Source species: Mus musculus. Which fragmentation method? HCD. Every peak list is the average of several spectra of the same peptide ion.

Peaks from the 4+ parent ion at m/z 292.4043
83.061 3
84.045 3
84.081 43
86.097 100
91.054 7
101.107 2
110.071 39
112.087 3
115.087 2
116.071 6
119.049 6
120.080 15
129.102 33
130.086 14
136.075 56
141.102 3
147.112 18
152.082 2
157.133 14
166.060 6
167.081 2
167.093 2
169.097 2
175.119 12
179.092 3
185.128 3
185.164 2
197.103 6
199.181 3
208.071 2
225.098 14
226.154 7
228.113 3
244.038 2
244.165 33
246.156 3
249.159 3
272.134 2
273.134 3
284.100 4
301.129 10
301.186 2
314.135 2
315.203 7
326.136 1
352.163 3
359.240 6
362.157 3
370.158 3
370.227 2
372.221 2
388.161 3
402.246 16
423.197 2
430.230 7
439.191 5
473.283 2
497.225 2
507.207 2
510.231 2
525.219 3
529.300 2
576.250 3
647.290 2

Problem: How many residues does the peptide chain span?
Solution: The peptide has 10 residues.

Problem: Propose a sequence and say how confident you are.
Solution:
1) IYHSHVDAPK (99%)

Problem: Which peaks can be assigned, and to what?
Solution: 147.112 [y1], 244.165 [y2], 315.203 [y3], 430.230 [y4], 529.300 [y5], 129.102 [y1-18], 130.086 [y1-17], 226.154 [y2-18], 249.159 [a2], 141.102 [AP-28 internal], 169.097 [AP internal], 197.103 [HS-28 internal], 225.098 [HS internal], 273.134 [YH-28 internal], 301.129 [YH internal], 352.163 [HVD internal], 362.157 [HSH internal], 388.161 [YHS internal], 423.197 [HVDA internal], 439.191 [SHVD internal], 525.219 [YHSH internal], 84.081 [imm K-17], 86.097 [imm L/I], 101.107 [imm K], 110.071 [imm H], 136.075 [imm Y]

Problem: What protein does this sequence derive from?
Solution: Ceruloplasmin (Cp, Q61147), residues 177 to 186.